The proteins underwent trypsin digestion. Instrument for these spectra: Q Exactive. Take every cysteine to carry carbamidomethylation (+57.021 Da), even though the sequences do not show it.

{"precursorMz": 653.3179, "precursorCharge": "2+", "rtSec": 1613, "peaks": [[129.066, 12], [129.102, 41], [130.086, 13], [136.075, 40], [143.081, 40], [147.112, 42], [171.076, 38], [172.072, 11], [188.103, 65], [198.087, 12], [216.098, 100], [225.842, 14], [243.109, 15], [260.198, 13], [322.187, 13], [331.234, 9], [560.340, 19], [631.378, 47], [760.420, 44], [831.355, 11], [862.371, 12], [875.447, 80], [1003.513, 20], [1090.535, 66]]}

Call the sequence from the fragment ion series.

The precursor at m/z 653.3179 with charge 2+ has a neutral mass of 1304.621 Da.

y fragments, read from the C-terminus, starting with one water and one proton (19.018):
y1 147.112: +128.094 = K
y2 260.198: +113.086 = L/I
y3 331.234: +71.036 = A
y ion 560.340: +229.106 = a gap consistent with Q + T
y ion 631.378: +71.038 = A
y ion 760.420: +129.042 = E
y ion 875.447: +115.027 = D
y ion 1003.513: +128.066 = Q
y ion 1090.535: +87.022 = S
From the end of the y ladder to the whole peptide (MH+): 215.09 = a gap consistent with N + T, or Q + S

Sequence with mass gaps: {215.09}SQDEA{229.106}ALK. L = Leu or Ile.

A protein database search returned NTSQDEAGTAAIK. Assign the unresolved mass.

- NT: calculated 215.091, observed 215.09
- GTA: calculated 229.106, observed 229.106
Peptide mass: 1304.621 Da (calculated).

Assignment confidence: firm
Peak labels: {"int. AG": 129.066, "y1-18": 129.102, "y1-17": 130.086, "int. AA": 143.081, "y1": 147.112, "a2": 188.103, "b2-18": 198.087, "b2": 216.098, "y2": 260.198, "y3": 331.234, "y6": 560.340, "y7": 631.378, "y8": 760.420, "y9": 875.447, "y10": 1003.513, "y11": 1090.535}